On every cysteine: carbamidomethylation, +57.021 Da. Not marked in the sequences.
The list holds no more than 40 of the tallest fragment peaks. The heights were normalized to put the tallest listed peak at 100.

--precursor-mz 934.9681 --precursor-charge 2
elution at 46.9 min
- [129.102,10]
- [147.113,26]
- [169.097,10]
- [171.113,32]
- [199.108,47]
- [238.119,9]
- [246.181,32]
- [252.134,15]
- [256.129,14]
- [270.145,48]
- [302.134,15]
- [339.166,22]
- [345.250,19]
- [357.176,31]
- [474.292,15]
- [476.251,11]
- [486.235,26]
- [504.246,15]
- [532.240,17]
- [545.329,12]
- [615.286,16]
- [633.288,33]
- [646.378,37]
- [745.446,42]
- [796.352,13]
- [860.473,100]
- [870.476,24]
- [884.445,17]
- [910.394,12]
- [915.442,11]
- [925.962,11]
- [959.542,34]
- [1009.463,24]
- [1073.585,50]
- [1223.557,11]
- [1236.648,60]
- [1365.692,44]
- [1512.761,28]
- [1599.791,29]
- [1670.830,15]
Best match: TPASFEYNVN(+0.98)VTAEVVK [very high, 99%]
Modifications: deamidation on N10
Backbone bonds with an ion: 16 of 16
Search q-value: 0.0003
Source protein: Fructose-bisphosphate aldolase class 2 (fbaA, Q55664)
Protein's organism: Synechocystis sp.
Neutral mass: 1867.922 Da
Order taken from the database: none
Interpreted peaks: 860.473: y8; 1236.648: y11; 1073.585: y10; 270.145: b3; 199.108: b2; 1365.692: y12; 745.446: y7; 646.378: y6; 959.542: y9; 633.288: b6; 246.181: y2; 171.113: a2; 357.176: b4; 1599.791: y14; 1512.761: y13; 147.113: y1; 486.235: b5-18; 1009.463: b9; 339.166: b4-18; 345.250: y3; 884.445: y16^2+; 532.240: int. PASFE; 252.134: b3-18; 302.134: int. TAE; 504.246: b5; 1670.830: y15; 474.292: y4; 256.129: int. PAS; 796.352: b7; 545.329: y5; 910.394: b8; 1223.557: b11; 476.251: a5; 925.962: precursor-18^2+; 169.097: int. PA; 129.102: y1-18; 238.119: int. PAS-18

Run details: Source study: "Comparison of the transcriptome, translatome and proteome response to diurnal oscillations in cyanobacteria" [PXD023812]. Source species: Synechocystis sp. PCC 6803 substr. GT-I. The sample: strain: PCC 6803 substrain GT-I; material: cells; medium: BG-11; setting: turbidostat photobioreactor, artificial day-night light regime, 7% CO2. Peptides were produced with trypsin as the protease. Fragmentation: HCD; instrument: Q Exactive HF.